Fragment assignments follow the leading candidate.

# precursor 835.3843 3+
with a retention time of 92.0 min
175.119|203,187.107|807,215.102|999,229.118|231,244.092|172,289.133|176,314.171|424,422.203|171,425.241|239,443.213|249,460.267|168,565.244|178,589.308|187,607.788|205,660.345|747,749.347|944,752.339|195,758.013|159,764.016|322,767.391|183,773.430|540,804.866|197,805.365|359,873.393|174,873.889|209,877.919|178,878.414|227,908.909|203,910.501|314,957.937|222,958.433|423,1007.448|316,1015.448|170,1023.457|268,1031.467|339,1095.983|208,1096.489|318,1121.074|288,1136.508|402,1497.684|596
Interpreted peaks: y(1) 175.119, y(3) 460.267, y(4) 589.308, y(5) 660.345, y(6) 773.430, y(10)^2 607.788, y(13) 1497.684, y(13)^2 749.347, y(15)^2 877.919, y(16)^2 957.937, y(17)^2 1031.467, y(18)^2 1095.983, y(19)^3 764.016, b(2) 215.102, b(3) 314.171, b(4) 443.213, b(7) 878.414, b(8) 1007.448, y(14)-18^2 804.866, y(19)-18^2 1136.508, a(2) 187.107, internal VE 229.118, internal GEG 244.092, internal C(cam)K 289.133, internal EFC(cam)K 565.244, y(14)-18^2 iso1 805.365, y(16)^2 iso1 958.433, y(18)^2 iso1 1096.489
Peptide matches: {"DVVEFC(cam)KEPGEGSC(cam)HLAEVWR": "almost certain, 99%"}
Chemical formula: C108H162N30O35S2
Calculated monoisotopic mass: 2503.1260 Da
Precursor mass error: +2.0 ppm
Intensity explained: 80%
Precursor neutral mass: 2503.131 Da

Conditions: The analysed material came from Homo sapiens. The digesting enzyme was trypsin. The fragmentation method was HCD.